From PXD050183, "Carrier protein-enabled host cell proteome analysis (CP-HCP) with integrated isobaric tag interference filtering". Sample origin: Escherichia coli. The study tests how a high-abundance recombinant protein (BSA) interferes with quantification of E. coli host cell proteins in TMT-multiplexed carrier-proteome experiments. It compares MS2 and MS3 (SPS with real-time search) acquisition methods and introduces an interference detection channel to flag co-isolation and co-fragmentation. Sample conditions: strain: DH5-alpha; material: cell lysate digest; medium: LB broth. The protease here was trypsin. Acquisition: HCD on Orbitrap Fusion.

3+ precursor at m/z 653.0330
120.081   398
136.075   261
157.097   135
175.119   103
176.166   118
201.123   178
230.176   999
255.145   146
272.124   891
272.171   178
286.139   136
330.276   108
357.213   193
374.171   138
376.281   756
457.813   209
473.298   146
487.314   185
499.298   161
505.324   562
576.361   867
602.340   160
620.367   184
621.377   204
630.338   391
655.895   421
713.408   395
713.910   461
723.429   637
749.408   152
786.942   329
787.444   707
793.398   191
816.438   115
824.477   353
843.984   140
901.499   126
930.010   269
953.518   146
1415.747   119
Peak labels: 376.28 -> y(1); 505.32 -> y(2); 576.36 -> y(3); 723.43 -> y(4); 824.48 -> y(5); 953.52 -> y(6); 655.90 -> y(7)^2; 713.41 -> y(8)^2; 786.94 -> y(9)^2; 157.10 -> b(2); 272.12 -> b(3); 487.31 -> y(2)-H2O; 286.14 -> internal-GDL; 473.30 -> internal-DK(+229.16); 602.34 -> internal-DK(+229.16)E; 620.37 -> internal-FDK(+229.16); 749.41 -> internal-FDK(+229.16)E; 120.08 -> imm. F; 713.91 -> y(8)^2+i
Peptide call: VGDLFDK(+229.16)ETFAEK(+229.16) - 99%
Precursor error: +8.3 ppm; Backbone bonds with an ion: 11 of 12; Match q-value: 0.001; Protein match: Adenylosuccinate synthetase (purA, P0A7D6); Position in protein: 149-161; Taxon: Escherichia coli; Residues whose order the peaks leave open: V1-G2